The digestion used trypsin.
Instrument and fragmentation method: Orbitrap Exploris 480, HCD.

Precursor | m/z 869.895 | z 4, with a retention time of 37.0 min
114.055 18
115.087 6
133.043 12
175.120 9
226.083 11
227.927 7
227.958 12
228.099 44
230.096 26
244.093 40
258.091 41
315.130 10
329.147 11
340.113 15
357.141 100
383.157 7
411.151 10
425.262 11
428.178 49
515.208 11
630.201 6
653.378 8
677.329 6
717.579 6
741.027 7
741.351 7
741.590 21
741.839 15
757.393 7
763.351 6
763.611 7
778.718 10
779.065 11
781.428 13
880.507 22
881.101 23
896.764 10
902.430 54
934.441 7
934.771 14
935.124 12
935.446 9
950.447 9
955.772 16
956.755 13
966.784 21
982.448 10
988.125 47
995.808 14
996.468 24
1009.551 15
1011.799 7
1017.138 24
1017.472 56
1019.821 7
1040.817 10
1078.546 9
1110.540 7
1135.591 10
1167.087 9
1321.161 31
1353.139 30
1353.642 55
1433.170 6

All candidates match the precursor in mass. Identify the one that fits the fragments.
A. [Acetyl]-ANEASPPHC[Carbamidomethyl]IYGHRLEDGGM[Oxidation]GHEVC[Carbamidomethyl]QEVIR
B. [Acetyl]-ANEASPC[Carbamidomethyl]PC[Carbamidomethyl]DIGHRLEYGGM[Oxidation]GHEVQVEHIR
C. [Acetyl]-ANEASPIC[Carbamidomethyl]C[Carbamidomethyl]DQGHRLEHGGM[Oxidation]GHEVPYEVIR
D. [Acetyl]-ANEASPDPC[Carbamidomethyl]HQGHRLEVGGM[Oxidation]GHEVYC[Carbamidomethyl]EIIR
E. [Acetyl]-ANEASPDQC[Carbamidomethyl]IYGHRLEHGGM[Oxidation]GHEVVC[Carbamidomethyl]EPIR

B. Series b and y, matched ions: 11 for A, 21 for B, 11 for C, 11 for D and 12 for E.

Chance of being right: 99%
Interpreted peaks:
  175.120 y1 +R
  425.262 y3 +HI
  653.378 y5 +VE
  781.428 y6 +Q
  880.507 y7 +V
  1009.551 y8 +E
  935.446 y16 2+
  1110.540 y19 2+ +GHR
  1167.087 y20 2+ +I
  1353.139 y23 2+ +PC[Carbamidomethyl]D
  902.430 y23 3+
  1433.170 y24 2+ +C[Carbamidomethyl]
  955.772 y24 3+
  988.125 y25 3+ +P
  1017.138 y26 3+ +S
  1040.817 y27 3+ +A
  114.055 b1 +[Acetyl]-A
  228.099 b2 +N
  357.141 b3 +E
  428.178 b4 +A
  515.208 b5 +S
  1078.546 y19-CH4SO 2+
  340.113 b3-NH3
  411.151 b4-NH3
  329.147 a3
  226.083 NE-H2O internal
  230.096 PC[Carbamidomethyl]-CO internal
  244.093 NE internal
  258.091 PC[Carbamidomethyl] internal
  315.130 NEA internal
  630.201 PC[Carbamidomethyl]PC[Carbamidomethyl]D internal
  133.043 Imm-C(cam)
  1017.472 y26 3+ isotope
  1353.642 y23 2+ isotope